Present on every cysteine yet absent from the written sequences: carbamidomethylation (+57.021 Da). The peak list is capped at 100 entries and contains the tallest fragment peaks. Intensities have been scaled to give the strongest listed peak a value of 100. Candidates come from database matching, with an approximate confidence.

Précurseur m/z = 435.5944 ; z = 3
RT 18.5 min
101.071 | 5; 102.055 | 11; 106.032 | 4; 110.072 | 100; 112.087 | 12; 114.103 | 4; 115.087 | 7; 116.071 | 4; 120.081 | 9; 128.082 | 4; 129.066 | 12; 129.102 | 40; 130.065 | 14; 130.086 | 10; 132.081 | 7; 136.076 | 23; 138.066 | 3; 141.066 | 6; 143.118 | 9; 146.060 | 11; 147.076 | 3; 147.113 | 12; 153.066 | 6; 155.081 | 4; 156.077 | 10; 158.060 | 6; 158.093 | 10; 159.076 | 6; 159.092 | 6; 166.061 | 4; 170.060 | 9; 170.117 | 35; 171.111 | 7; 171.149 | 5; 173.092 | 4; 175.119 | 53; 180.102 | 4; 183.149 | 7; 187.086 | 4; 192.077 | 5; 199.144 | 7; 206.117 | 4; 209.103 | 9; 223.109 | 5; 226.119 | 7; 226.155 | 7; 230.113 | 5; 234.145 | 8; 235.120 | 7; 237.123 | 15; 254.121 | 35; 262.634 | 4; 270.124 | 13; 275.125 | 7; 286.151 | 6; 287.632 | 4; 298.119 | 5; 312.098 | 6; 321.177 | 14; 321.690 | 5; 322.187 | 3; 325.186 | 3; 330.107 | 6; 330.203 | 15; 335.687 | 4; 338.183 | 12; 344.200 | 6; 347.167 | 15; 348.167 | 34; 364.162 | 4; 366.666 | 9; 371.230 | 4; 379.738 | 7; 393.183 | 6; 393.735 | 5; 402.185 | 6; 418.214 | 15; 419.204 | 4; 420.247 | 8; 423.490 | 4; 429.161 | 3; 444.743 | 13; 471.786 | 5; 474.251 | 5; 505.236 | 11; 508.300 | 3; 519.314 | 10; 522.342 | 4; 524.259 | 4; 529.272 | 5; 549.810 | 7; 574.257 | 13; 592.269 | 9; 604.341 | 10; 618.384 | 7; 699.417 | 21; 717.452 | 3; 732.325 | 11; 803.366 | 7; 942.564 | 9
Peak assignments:
101.071 Q immonium
110.072 H immonium
129.102 y1-H2O
130.086 y1-NH3
147.113 y1
234.145 y2
235.120 b2
286.151 b5-NH3++
321.177 y3
325.186 internal PQV
335.687 b6-NH3++
344.200 b6++
393.735 b7++
420.247 y4
471.786 y9++
519.314 y5
618.384 y6
717.452 y7
942.564 y9
Interpretation: HPKPQVVVVSSK, high
Calculated mass: 1303.7612 Da
Precursor error: +0.1 ppm
Share of listed intensity explained: 26%
Cleavages seen: 9 of 11
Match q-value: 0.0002
Precursor neutral mass: 1303.761 Da
Order taken from the database: H1-P2, P4-Q5

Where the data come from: Organism(s): Arabidopsis thaliana. The study aims to identify proteins that interact with the receptor-like kinase FERONIA in Arabidopsis thaliana. Proteins were immunoprecipitated from FER-GFP transgenic plants and compared with a GFP control pull-down by mass spectrometry. For digestion, trypsin was used. The fragmentation method was HCD, and the measurements were made on Q Exactive HF-X.